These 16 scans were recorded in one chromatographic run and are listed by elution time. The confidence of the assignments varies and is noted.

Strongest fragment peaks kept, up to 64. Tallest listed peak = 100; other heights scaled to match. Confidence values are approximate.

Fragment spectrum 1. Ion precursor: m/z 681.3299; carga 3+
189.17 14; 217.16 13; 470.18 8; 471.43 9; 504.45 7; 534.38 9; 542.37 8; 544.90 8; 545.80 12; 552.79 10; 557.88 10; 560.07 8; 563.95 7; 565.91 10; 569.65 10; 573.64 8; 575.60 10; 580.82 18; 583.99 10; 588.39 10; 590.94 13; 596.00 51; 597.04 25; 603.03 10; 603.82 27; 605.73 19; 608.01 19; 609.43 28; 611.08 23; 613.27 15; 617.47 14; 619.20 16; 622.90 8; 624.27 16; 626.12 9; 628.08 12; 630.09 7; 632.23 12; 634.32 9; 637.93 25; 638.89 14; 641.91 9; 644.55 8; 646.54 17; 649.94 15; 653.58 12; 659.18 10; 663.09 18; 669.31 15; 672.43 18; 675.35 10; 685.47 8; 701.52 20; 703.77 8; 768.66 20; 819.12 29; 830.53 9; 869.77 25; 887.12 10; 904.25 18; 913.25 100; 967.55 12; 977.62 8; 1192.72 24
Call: SESTTEDVPKHEPEAVASK via the M+1 peak, firm, 99%
Formula: C85H137N23O35
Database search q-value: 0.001
Fragment annotation: 701.52 [y7], 830.53 [y8], 967.55 [y9], 1192.72 [y11], 646.54 [y12^2], 703.77 [y13^2], 768.66 [y14^2], 819.12 [y15^2], 869.77 [y16^2], 913.25 [y17^2], 977.62 [y18^2], 189.17 [a2], 217.16 [b2 or y2-17], 675.35 [parent-18^3]

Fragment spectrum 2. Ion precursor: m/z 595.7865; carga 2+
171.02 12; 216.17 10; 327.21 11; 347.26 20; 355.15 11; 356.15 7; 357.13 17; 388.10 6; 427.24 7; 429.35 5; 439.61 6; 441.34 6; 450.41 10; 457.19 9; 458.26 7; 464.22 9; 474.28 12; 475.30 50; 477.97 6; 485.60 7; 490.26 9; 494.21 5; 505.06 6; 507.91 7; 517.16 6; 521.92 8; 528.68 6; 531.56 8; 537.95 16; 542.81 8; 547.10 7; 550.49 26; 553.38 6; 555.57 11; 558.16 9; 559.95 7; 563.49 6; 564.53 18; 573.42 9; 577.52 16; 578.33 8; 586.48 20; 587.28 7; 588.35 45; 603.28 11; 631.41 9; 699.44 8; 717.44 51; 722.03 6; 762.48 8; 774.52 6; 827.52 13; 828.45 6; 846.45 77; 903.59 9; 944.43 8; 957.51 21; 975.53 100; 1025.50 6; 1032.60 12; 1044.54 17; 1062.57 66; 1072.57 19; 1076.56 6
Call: (+57.02)-ASEEEIQATR, tentative, 50%; ASE(+57.02)EEIQATR, speculative, 20%
Localization is not certain.
Fragment annotation, assuming the first: 347.26 [y3], 475.30 [y4], 588.35 [y5], 717.44 [y6], 846.45 [y7], 975.53 [y8], 1062.57 [y9], 216.17 [b2], 474.28 [b4], 603.28 [b5], 699.44 [y6-18], 957.51 [y8-18], 1044.54 [y9-18], 327.21 [b3-18]

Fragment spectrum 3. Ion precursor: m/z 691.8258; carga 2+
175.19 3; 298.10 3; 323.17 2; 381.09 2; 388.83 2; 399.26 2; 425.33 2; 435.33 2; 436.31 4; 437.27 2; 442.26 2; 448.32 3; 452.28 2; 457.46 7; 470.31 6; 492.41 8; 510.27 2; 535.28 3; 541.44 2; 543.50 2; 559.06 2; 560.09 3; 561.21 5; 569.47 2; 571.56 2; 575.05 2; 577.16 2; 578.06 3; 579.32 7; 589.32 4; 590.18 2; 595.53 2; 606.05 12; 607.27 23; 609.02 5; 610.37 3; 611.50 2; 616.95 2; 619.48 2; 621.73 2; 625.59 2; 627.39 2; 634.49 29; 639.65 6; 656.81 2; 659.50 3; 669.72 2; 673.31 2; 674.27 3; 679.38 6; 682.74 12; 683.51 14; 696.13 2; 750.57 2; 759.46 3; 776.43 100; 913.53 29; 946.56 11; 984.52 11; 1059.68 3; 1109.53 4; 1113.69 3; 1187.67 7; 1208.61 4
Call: N(+0.98)GPEAHPGANYVR, firm, 98%
Formula: C59H87N19O20
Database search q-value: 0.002
Fragment annotation: 175.19 [y1], 679.38 [y6], 776.43 [y7], 388.83 [y7^2], 913.53 [y8], 457.46 [y8^2], 984.52 [y9], 1113.69 [y10], 606.05 [y11^2], 634.49 [y12^2], 399.26 [b4], 470.31 [b5], 607.27 [b6], 946.56 [b10], 1109.53 [b11], 1208.61 [b12], 759.46 [y7-17], 452.28 [b5-18], 589.32 [b6-18], 579.32 [a6], 682.74 [parent-18^2], 590.18 [b6-18 isotope]

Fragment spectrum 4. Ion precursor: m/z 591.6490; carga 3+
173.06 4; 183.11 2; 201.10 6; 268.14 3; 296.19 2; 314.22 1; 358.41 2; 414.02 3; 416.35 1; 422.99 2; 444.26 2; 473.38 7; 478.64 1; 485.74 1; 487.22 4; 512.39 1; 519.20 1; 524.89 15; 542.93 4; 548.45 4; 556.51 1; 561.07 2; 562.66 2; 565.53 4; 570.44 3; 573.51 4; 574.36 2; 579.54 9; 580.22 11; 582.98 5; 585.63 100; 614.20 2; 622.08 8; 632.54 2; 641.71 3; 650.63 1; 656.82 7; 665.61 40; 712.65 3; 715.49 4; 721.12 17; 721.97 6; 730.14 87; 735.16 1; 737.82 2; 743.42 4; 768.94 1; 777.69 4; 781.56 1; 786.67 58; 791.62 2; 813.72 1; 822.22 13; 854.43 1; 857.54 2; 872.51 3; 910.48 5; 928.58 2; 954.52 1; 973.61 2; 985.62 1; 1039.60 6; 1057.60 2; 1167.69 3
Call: EAIESLREEKNGLQR via the M+1 peak, firm, 99%
Formula: C73H126N24O27
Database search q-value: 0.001
Fragment annotation: 473.38 [y4], 715.49 [y6], 422.99 [y7^2], 973.61 [y8], 565.53 [y9^2], 622.08 [y10^2], 665.61 [y11^2], 730.14 [y12^2], 786.67 [y13^2], 524.89 [y13^3], 822.22 [y14^2], 548.45 [y14^3], 201.10 [b2], 1057.60 [b9], 570.44 [y5-17], 721.12 [y12-18^2], 183.11 [b2-18], 296.19 [b3-18], 910.48 [b8-18], 1039.60 [b9-18], 1167.69 [b10-18], 173.06 [a2], 585.63 [parent-18^3]

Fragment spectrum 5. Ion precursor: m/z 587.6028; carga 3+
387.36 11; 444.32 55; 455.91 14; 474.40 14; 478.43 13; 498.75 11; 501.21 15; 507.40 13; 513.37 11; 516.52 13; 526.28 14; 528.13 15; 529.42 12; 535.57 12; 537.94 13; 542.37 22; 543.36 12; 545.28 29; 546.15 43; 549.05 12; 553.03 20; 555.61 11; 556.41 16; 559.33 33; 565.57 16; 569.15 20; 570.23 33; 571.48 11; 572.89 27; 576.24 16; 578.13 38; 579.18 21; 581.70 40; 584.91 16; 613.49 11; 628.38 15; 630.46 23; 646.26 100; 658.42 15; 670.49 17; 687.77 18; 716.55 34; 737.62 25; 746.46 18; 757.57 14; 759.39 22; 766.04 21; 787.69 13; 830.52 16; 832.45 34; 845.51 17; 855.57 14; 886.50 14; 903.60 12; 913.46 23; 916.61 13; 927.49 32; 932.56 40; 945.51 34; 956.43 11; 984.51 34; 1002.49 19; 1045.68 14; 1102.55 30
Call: ETVD(+57.02)DAKDAISDGPDR, speculative, 20%; E(+57.02)TVDDAKDAISDGPDR, speculative, 20%; ETVDD(+57.02)AKDAISDGPDR, speculative, 10%; (+57.02)-ETVDDAKDAISDGPDR, speculative, 10%
Localization is not certain.
Fragment annotation, assuming the first: 387.36 [y3], 444.32 [y4], 559.33 [y5], 646.26 [y6], 759.39 [y7], 830.52 [y8], 945.51 [y9], 572.89 [y11^2], 630.46 [y12^2], 716.55 [y13^2], 766.04 [y14^2], 1002.49 [b9], 687.77 [b13^2], 628.38 [y6-18], 913.46 [b8-18], 984.51 [b9-18], 581.70 [parent-18^3]

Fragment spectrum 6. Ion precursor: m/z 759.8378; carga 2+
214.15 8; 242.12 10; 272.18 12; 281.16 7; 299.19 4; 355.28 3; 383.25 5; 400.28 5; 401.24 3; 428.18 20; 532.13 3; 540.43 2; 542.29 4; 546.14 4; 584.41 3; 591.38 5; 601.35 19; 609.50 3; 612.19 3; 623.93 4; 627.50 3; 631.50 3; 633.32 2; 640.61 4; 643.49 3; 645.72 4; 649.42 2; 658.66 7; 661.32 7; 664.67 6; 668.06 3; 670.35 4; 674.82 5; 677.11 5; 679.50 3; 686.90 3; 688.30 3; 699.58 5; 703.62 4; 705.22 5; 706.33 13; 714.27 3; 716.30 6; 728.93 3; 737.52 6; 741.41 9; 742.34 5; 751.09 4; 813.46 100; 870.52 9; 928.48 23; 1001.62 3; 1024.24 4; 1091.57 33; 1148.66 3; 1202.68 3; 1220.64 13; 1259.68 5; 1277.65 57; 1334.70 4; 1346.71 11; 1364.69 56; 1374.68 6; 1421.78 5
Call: (+57.02)-PSGEYDPDTVEPR, tentative, 55%
Fragment annotation: 272.18 [y2], 401.24 [y3], 601.35 [y5], 716.30 [y6], 813.46 [y7], 928.48 [y8], 1091.57 [y9], 1220.64 [y10], 1277.65 [y11], 1364.69 [y12], 242.12 [b2], 299.19 [b3], 428.18 [b4], 591.38 [b5], 706.33 [b6], 383.25 [y3-18], 584.41 [y5-17], 1259.68 [y11-18], 1346.71 [y12-18], 281.16 [b3-18], 688.30 [b6-18], 214.15 [a2], 400.28 [a4]

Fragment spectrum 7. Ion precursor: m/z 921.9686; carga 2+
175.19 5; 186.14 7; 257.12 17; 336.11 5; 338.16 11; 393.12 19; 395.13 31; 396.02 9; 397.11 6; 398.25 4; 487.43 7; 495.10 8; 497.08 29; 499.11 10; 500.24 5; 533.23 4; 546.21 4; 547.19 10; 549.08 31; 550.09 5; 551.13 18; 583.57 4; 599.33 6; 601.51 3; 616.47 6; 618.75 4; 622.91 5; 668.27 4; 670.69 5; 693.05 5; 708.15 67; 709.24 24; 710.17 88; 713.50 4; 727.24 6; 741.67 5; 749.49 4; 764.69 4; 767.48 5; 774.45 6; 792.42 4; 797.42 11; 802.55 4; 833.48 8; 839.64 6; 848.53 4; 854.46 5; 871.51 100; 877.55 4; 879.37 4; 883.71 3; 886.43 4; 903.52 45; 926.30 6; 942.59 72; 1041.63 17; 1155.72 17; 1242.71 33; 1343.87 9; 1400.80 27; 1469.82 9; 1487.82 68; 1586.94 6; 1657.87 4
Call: GQAVSGTSNVAPGTEVNVR, firm, 99%
Formula: C75H127N25O29
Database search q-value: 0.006
Fragment annotation: 175.19 [y1], 487.43 [y4], 616.47 [y5], 774.45 [y7], 871.51 [y8], 942.59 [y9], 1041.63 [y10], 1155.72 [y11], 1242.71 [y12], 1343.87 [y13], 1400.80 [y14], 1487.82 [y15], 1586.94 [y16], 1657.87 [y17], 186.14 [b2], 257.12 [b3], 601.51 [b7], 802.55 [b9], 599.33 [y5-17], 854.46 [y8-17], 1469.82 [y15-18], 338.16 [b4-18]

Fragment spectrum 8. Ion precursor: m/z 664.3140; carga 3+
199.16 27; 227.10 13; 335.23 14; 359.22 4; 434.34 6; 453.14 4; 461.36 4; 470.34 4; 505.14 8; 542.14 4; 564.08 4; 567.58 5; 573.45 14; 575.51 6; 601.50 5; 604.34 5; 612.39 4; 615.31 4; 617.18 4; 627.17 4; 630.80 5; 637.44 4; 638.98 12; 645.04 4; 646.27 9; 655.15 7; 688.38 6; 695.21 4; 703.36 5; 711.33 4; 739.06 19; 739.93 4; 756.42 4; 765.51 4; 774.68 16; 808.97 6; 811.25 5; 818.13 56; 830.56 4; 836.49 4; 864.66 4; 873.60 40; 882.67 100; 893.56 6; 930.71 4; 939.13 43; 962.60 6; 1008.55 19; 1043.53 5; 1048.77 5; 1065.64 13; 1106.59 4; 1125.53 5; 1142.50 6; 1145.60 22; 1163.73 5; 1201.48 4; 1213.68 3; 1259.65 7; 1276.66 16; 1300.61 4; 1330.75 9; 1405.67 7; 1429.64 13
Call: ILESAAEMHDC(+57.02)EVAVSTK via the M+1 peak, firm, 99%
Formula: C82H136N22O31S2
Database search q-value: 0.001
Fragment annotation: 335.23 [y3], 434.34 [y4], 604.34 [y6], 893.56 [y8], 1008.55 [y9], 505.14 [y9^2], 1145.60 [y10], 573.45 [y10^2], 1276.66 [y11], 638.98 [y11^2], 1405.67 [y12], 703.36 [y12^2], 739.06 [y13^2], 774.68 [y14^2], 818.13 [y15^2], 882.67 [y16^2], 939.13 [y17^2], 227.10 [b2], 808.97 [y15-18^2], 873.60 [y16-18^2], 199.16 [a2]

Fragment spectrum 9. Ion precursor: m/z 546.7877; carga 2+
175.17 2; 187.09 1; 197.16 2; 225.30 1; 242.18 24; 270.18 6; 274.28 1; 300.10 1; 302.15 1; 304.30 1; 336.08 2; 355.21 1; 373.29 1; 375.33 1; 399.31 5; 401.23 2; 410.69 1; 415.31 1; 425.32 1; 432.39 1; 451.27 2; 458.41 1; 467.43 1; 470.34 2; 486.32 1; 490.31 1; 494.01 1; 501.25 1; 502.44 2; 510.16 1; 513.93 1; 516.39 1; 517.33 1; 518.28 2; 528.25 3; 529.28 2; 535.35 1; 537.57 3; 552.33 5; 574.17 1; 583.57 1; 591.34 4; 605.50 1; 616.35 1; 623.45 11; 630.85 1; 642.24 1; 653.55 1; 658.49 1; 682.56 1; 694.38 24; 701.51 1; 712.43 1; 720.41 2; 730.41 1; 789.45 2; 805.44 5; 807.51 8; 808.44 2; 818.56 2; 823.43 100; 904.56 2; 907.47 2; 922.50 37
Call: (+57.02)-IVEAATFER, fair, 65%
Fragment annotation: 175.17 [y1], 552.33 [y4], 623.45 [y5], 694.38 [y6], 823.43 [y7], 922.50 [y8], 270.18 [b2], 399.31 [b3], 470.34 [b4], 805.44 [y7-18], 242.18 [a2]

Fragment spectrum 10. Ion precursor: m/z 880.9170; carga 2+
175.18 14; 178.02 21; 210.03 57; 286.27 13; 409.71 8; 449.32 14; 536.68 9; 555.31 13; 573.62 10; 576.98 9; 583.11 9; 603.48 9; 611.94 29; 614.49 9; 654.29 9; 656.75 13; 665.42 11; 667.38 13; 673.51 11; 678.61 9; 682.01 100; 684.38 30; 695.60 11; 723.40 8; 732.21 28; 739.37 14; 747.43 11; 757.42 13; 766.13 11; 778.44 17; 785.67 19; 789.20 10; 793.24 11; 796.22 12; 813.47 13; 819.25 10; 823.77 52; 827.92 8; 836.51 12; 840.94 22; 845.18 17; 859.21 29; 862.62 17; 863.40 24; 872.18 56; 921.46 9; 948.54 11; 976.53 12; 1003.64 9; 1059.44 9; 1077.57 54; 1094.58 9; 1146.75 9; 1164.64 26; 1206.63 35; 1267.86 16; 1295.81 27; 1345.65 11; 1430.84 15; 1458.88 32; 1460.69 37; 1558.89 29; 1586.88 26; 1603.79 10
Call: not identified

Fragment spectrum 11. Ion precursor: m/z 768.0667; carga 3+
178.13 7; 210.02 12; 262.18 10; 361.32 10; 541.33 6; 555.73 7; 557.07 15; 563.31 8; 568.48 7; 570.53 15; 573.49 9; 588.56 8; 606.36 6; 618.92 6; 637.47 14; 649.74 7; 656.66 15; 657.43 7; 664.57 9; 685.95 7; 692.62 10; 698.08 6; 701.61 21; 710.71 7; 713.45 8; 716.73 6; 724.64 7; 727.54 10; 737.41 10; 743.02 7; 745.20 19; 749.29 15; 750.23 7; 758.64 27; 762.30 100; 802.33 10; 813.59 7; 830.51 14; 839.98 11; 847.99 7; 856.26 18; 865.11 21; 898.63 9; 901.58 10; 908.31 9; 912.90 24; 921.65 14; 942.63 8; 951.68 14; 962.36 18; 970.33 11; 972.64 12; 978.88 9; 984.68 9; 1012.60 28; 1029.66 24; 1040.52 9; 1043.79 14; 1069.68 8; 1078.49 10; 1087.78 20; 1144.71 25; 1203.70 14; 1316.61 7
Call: QSEFNRGPLKGDAAAGELVVDK via the M+1 peak, firm, 99%
Formula: C99H161N29O34
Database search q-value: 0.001
Fragment annotation: 262.18 [y2], 361.32 [y3], 573.49 [y5], 830.51 [y8], 901.58 [y9], 972.64 [y10], 1144.71 [y12], 1043.79 [y20^2], 606.36 [b5], 1029.66 [b9], 865.11 [b17^2], 921.65 [b18^2], 813.59 [y8-17], 898.63 [b8-18], 1012.60 [b9-17], 656.66 [b12-18^2], 727.54 [b14-18^2], 856.26 [b17-18^2], 1078.49 [b21^2 or y21-18^2]

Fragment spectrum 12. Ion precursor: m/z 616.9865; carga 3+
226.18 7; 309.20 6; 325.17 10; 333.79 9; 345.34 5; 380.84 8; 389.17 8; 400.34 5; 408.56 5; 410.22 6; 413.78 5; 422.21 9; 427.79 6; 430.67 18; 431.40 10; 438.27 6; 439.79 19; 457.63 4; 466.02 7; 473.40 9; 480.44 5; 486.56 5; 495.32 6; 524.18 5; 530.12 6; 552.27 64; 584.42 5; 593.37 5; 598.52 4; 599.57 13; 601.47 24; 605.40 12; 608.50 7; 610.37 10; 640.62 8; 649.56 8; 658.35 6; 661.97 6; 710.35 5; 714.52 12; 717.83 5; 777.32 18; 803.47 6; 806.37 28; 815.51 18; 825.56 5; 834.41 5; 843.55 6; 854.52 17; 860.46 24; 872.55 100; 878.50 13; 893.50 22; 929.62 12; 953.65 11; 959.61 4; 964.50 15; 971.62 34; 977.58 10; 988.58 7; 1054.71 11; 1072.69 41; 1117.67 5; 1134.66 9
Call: H(+57.02)GWNPQTVGTLQQAVR, tentative, 45%; (+57.02)-HGWNPQTVGTLQQAVR, speculative, 25%
Localization is not certain.
Fragment annotation, assuming the first: 345.34 [y3], 473.40 [y4], 601.47 [y5], 714.52 [y6], 815.51 [y7], 872.55 [y8], 971.62 [y9], 486.56 [y9^2], 1072.69 [y10], 649.56 [y12^2], 438.27 [b3], 552.27 [b4], 325.17 [b5^2], 777.32 [b6], 878.50 [b7], 439.79 [b7^2], 977.58 [b8], 584.42 [y5-17], 854.52 [y8-18], 953.65 [y9-18], 1054.71 [y10-18], 860.46 [b7-18], 1117.67 [b10-18], 410.22 [a3]

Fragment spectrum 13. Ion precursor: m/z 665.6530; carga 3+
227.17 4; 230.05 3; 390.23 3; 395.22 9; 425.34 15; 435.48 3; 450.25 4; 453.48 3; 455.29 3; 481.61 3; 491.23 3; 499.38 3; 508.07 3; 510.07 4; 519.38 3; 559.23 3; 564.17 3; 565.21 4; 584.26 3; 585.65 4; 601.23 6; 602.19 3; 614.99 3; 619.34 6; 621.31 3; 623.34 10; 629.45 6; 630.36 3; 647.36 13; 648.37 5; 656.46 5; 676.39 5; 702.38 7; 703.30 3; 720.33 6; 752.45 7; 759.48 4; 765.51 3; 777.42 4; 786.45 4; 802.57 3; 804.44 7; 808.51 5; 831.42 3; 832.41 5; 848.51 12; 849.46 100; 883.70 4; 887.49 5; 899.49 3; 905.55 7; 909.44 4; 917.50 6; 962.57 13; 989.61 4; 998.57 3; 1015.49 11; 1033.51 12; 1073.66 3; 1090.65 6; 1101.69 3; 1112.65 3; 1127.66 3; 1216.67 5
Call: QTPEYTGQQLPELN(+0.98)GYR, firm, 98%
Formula: C87H131N23O31
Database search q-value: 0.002
Fragment annotation: 395.22 [y3], 623.34 [y5], 752.45 [y6], 849.46 [y7], 425.34 [y7^2], 962.57 [y8], 1090.65 [y9], 619.34 [b5], 720.33 [b6], 777.42 [b7], 905.55 [b8], 1033.51 [b9], 831.42 [y7-18], 832.41 [y7-17], 702.38 [b6-18], 759.48 [b7-18], 887.49 [b8-18], 1015.49 [b9-18]

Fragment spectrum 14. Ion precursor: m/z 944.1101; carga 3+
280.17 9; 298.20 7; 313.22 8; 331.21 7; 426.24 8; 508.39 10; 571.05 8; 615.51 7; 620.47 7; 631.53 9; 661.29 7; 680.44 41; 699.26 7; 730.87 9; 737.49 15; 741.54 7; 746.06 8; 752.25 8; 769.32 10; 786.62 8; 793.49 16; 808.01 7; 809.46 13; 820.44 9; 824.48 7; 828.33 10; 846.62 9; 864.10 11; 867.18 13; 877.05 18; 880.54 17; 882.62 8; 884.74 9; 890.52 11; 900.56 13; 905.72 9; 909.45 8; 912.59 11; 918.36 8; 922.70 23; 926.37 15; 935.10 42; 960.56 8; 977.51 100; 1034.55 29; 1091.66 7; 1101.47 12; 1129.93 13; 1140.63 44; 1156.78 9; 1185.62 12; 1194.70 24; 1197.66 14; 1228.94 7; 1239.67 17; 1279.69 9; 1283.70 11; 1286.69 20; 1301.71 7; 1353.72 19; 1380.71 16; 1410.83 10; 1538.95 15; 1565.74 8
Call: DGTGIETFDD(+57.02)LAGKNVYPAEPGYSTR, speculative, 15%; DGTGIETFDDLAGK(+57.02)NVYPAEPGYSTR, speculative, 10%; DGTGIETFD(+57.02)DLAGKNVYPAEPGYSTR, speculative, 5%
Localization is not certain.
Fragment annotation, assuming the first: 680.44 [y6], 809.46 [y7], 880.54 [y8], 977.51 [y9], 1140.63 [y10], 571.05 [y10^2], 1239.67 [y11], 620.47 [y11^2], 1353.72 [y12], 741.54 [y13^2], 1538.95 [y14], 1129.93 [y20^2], 331.21 [b4], 960.56 [y9-17], 313.22 [b4-18], 426.24 [b5-18], 793.49 [a8]

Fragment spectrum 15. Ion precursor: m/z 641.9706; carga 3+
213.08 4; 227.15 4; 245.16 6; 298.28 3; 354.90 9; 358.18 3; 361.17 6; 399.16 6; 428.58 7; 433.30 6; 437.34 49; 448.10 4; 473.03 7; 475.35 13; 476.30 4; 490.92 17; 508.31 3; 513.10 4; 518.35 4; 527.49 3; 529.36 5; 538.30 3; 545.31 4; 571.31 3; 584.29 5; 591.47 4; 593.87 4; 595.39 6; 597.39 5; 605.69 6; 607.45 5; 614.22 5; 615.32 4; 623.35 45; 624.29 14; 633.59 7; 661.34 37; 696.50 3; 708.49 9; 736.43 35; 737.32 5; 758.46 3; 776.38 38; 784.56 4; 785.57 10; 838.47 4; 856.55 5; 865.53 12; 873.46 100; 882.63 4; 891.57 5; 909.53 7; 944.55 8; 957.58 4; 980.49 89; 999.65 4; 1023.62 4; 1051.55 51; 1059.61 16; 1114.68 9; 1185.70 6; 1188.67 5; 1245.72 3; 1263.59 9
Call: (+57.02)-FRDFIEDAPDWNVSR, tentative, 55%; FRD(+57.02)FIEDAPDWNVSR, speculative, 20%
Localization is not certain.
Fragment annotation, assuming the first: 475.35 [y4], 661.34 [y5], 776.38 [y6], 873.46 [y7], 437.34 [y7^2], 944.55 [y8], 473.03 [y8^2], 1059.61 [y9], 1188.67 [y10], 623.35 [b4], 736.43 [b5], 865.53 [b6], 433.30 [b6^2], 980.49 [b7], 490.92 [b7^2], 1051.55 [b8], 1263.59 [b10], 245.16 [y2-17], 758.46 [y6-18], 708.49 [a5], 624.29 [b4 isotope], 737.32 [b5 isotope]

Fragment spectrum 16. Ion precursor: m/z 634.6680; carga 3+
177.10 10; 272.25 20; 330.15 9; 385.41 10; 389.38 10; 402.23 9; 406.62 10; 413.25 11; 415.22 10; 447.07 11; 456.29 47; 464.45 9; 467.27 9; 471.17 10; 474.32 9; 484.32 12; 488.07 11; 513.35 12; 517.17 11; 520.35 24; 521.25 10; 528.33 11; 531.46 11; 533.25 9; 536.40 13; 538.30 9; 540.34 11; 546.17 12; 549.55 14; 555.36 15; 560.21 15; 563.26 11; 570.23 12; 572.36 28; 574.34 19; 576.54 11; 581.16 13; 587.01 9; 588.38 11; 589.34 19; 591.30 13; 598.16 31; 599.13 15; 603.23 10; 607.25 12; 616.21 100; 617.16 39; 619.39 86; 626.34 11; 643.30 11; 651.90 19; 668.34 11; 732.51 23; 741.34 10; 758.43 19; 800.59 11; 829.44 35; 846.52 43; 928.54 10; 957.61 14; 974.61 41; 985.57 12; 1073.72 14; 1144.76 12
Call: N(+0.98)AVQAMAAAVQNLYAIPR, speculative, 30%; NAVQ(+0.98)AMAAAVQNLYAIPR, speculative, 30%
Localization is not certain.
Fragment annotation, assuming the first: 272.25 [y2], 385.41 [y3], 456.29 [y4], 619.39 [y5], 732.51 [y6], 846.52 [y7], 974.61 [y8], 488.07 [y8^2], 1073.72 [y9], 1144.76 [y10], 616.21 [b6], 758.43 [b8], 829.44 [b9], 415.22 [b9^2], 928.54 [b10], 957.61 [y8-17], 467.27 [b5-18], 741.34 [b8-17], 588.38 [a6], 617.16 [b6 isotope]

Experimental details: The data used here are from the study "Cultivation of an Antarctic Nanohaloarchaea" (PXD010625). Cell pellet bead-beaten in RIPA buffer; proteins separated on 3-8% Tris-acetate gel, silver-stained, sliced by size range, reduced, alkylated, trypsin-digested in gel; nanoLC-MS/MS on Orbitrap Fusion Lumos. Conditions of this sample: run type: fraction series; organism: Candidatus Nanohaloarchaeum antarcticus with Halorubrum lacusprofundi (enrichment co-culture); material: cells (whole cell protein extract); extract: SDS-PAGE gel slice, in-gel trypsin digest; fraction: gel slice 175-315 kDa. Protease: trypsin. Instrument of acquisition: Orbitrap Fusion Lumos. The fragment scans are low resolution (about ±0.5 m/z).